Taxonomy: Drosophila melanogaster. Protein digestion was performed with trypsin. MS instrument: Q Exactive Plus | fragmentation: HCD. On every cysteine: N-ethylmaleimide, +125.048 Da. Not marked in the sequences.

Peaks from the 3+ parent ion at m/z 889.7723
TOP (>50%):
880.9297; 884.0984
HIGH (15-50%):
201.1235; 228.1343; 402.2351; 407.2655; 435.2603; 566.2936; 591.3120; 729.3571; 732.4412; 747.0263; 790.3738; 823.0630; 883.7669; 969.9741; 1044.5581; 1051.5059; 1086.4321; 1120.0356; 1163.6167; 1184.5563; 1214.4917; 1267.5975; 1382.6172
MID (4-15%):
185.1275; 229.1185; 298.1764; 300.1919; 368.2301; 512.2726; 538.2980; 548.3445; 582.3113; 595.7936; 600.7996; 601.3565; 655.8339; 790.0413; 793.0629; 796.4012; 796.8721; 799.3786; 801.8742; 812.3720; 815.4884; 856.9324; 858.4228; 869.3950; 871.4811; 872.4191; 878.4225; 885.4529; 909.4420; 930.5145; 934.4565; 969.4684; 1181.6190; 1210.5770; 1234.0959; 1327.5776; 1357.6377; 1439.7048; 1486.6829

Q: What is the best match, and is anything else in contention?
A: SLVEHYANNSLEEHNDTLTTTLR(+10) (secure, 99%)

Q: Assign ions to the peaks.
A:
185.1275: y1
201.1235: b2
229.1185: internal VE
300.1919: b3
538.2980: a5
566.2936: b5
582.3113: y10-H2O++
591.3120: y10++
601.3565: y5
655.8339: y11++
729.3571: b6
790.0413: y20+++
790.3738: y20+++ M+1
812.3720: b14++
815.4884: y7
823.0630: y21+++
869.3950: b15++
883.7669: prec-H2O+++
884.0984: prec-NH3+++
930.5145: y8
934.4565: y16++
969.9741: y17++
1044.5581: y9
1051.5059: y18++
1120.0356: y19++
1181.6190: y10
1184.5563: y20++
1210.5770: b11-H2O
1234.0959: y21++
1357.6377: b12
1439.7048: y12
1486.6829: b13